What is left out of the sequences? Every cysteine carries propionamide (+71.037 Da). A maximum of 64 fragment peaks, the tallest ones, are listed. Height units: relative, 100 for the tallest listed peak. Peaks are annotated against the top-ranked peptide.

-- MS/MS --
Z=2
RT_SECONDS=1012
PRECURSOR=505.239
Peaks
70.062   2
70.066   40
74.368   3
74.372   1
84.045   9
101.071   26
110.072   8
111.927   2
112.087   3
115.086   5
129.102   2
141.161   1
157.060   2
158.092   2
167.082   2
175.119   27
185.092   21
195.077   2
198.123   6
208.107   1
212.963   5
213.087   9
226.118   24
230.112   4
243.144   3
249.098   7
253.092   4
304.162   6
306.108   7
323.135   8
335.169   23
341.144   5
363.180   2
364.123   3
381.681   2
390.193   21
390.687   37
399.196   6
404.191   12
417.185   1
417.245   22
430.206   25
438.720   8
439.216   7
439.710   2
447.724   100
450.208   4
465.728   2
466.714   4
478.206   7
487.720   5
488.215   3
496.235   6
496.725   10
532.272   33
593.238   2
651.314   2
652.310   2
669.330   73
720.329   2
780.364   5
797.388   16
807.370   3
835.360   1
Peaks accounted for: 175.119: y1 +R, 304.162: y2 +E, 417.245: y3 +L, 532.272: y4 +D, 669.330: y5 +H, 335.169: y5^2+, 797.388: y6 +Q, 399.196: y6^2+, 447.724: y7^2+ +P, 213.087: b2 +DP, 341.144: b3 +Q, 478.206: b4 +H, 593.238: b5 +D, 835.360: b7 +LE, 158.092: y1-17, 651.314: y5-18, 652.310: y5-17, 780.364: y6-17, 390.193: y6-18^2+, 390.687: y6-17^2+, 438.720: y7-18^2+, 439.216: y7-17^2+, 195.077: b2-18, 323.135: b3-18, 185.092: a2, 450.208: a4, 496.235: p-18^2+, 496.725: p-17^2+, 198.123: int. PQ-28, 226.118: int. PQ, 253.092: int. HD, 363.180: int. PQH, 720.329: int. PQHDLE, 70.066: P immonium, 84.045: E-18 immonium, 101.071: Q immonium, 110.072: H immonium, 112.087: R-17 immonium
Rank 1: DPQHDLER, near certain, 99%
Mods: none
Chemical formula: C41H64N14O16
Calculated monoisotopic mass: 1008.4625 Da
Cleavages seen: 7 of 7
From protein: Cytochrome b-c1 complex subunit Rieske, mitochondrial (UQCRFS1, P13272)
Protein positions: 197-204

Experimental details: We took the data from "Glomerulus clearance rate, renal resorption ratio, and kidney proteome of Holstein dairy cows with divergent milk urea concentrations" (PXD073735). Material from Bos taurus was analysed. The peptides result from digestion with trypsin. The instrument used was Q Exactive HF.